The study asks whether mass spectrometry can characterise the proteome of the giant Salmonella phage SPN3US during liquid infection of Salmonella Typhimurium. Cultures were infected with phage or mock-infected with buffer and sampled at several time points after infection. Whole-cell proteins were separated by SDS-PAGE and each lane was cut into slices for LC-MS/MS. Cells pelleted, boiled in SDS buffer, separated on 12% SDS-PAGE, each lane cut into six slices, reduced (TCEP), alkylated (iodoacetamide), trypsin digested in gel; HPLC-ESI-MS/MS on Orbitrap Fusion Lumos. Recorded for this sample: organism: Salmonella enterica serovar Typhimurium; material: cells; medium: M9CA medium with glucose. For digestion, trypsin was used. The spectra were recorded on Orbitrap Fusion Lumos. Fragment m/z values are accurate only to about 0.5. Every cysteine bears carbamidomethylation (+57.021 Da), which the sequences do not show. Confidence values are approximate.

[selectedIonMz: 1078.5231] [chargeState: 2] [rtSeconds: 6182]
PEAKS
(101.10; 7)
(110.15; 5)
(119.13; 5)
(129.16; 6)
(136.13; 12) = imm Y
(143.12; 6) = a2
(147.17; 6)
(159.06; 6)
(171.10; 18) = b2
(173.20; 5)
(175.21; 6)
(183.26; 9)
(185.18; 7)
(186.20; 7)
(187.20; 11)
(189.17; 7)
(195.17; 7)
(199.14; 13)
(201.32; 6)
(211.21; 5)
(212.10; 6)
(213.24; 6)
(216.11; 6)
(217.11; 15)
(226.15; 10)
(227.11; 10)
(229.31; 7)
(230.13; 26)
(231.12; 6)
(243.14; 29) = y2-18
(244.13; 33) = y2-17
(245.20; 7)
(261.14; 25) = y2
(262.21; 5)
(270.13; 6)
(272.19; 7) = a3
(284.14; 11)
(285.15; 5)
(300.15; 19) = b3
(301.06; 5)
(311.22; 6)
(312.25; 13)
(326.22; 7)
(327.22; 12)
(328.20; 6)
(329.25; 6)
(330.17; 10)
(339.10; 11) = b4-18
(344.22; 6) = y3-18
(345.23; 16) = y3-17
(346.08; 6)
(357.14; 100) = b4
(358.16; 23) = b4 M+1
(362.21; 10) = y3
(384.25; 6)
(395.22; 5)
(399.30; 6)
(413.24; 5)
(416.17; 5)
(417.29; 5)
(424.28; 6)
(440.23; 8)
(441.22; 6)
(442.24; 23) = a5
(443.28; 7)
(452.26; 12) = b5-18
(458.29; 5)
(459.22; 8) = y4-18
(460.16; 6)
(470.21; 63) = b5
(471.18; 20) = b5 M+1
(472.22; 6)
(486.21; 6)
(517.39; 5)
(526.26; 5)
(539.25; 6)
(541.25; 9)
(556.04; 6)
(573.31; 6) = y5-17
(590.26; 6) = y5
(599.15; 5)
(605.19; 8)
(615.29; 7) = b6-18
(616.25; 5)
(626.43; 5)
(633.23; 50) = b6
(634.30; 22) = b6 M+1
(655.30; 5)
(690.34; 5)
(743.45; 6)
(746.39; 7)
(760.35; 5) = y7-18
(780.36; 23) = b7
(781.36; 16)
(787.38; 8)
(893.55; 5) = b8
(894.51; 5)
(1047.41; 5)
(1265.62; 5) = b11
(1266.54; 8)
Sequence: [Delta:H(2)C(2)]-SGEGLYFIDKELSTLDTQN
ID confidence: 90%
Modifications: an acetaldehyde adduct on the N-terminus
Mass error: -0.2 ppm
Observed mass: 2155.032 Da
Order not fixed by the main ion series: S1-G2, D9-E11, L12-T14, L15-D16, Q18-N19